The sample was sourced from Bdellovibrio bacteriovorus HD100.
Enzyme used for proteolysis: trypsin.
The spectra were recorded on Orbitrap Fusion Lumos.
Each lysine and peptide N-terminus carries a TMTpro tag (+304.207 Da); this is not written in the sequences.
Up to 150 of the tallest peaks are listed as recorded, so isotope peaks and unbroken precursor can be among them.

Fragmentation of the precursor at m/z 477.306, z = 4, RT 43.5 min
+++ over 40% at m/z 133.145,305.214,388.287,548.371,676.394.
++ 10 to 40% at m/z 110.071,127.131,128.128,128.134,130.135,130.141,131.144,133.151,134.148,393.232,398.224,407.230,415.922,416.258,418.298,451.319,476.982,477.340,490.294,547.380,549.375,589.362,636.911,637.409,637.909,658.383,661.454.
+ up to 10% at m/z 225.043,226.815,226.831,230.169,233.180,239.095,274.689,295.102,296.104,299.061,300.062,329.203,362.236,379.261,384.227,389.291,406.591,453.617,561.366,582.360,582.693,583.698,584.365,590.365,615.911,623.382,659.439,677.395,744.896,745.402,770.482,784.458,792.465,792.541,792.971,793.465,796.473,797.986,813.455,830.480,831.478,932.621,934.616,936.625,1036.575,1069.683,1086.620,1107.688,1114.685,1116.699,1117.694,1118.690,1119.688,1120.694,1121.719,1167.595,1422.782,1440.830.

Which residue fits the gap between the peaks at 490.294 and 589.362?
The gap amounts to 99.068; the matching residue is valine (V) at residue mass 99.068.

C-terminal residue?
Lysine (K).

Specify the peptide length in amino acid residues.
Peptide length = 9 residues.

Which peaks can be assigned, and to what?
451.32 = y1, 548.37 = y2, 274.69 = y2++, 661.45 = y3, 547.38 = y4++, 615.91 = y5++, 362.24 = b1, 490.29 = b2, 589.36 = b3, 676.39 = b4, 813.46 = b5, 407.23 = b5++, 623.38 = b6++, 415.92 = b6+++, 453.62 = b7+++, 658.38 = b4-H2O, 398.22 = b5-H2O++, 561.37 = a3, 770.48 = int SHKL, 110.07 = imm(H), 305.21 = cleaved tag, 127.13 = reporter, 128.13 = reporter, 128.13 = reporter, 130.14 = reporter, 130.14 = reporter, 131.14 = reporter, 133.15 = reporter, 133.15 = reporter, 134.15 = reporter, 416.26 = b6+++ isotope, 549.38 = y2 isotope, 590.37 = b3 isotope, 677.40 = b4 isotope

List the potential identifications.
* GQVSHKLPK [0.99]